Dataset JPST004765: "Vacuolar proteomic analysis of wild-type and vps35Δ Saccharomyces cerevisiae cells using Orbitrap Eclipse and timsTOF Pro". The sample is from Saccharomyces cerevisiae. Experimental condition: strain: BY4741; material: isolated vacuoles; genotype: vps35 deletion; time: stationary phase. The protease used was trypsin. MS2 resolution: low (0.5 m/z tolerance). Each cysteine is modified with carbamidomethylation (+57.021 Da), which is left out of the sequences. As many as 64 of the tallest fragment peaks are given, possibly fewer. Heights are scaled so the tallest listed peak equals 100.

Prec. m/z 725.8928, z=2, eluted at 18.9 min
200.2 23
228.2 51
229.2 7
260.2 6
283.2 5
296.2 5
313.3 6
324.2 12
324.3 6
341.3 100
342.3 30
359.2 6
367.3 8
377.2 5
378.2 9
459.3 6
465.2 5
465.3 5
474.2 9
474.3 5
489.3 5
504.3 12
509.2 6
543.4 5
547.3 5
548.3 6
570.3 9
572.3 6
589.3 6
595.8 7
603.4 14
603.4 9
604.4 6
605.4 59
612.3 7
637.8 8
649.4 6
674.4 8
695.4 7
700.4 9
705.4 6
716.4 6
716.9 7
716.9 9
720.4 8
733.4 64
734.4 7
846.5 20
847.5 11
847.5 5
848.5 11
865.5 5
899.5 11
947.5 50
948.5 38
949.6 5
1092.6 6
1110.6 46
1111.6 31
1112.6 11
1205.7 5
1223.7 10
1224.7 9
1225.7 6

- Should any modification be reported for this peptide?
  Nope.

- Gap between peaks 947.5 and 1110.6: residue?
  Observed difference: 163.1. Matching residue: tyrosine (Y). Residue mass: 163.1.

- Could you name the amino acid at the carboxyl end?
  K, lysine.

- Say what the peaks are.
  y2 (260.2), y6 (733.4), y6(2+) (367.3), y8 (947.5), y8(2+) (474.2), y9 (1110.6), y10 (1223.7), y10(2+) (612.3), b2 (228.2), b3 (341.3), y6-NH3 (716.4), y9-H2O (1092.6), y10-H2O (1205.7), y10-H2O(2+) (603.4), b3-NH3 (324.2), b6-H2O (700.4), a2 (200.2), a3 (313.3), y4 or b4 (504.3), y5 or b5 (605.4), y7 or b7 (846.5), parent-H2O(2+) (716.9), y6+i (734.4), y8+i (948.5), y9+i (1111.6), y10+i (1224.7)

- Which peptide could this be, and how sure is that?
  {"NLIYTLQTDELK": "99%"}

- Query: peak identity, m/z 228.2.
  That peak, m/z 228.2, is b2: the first 2 residues (NL), charge 1+.

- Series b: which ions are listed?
  b2 and b3.

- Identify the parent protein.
  Inorganic phosphate transporter PHO87 (PHO87, P25360), residues 27 to 38.

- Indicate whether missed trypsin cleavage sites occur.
  No, none.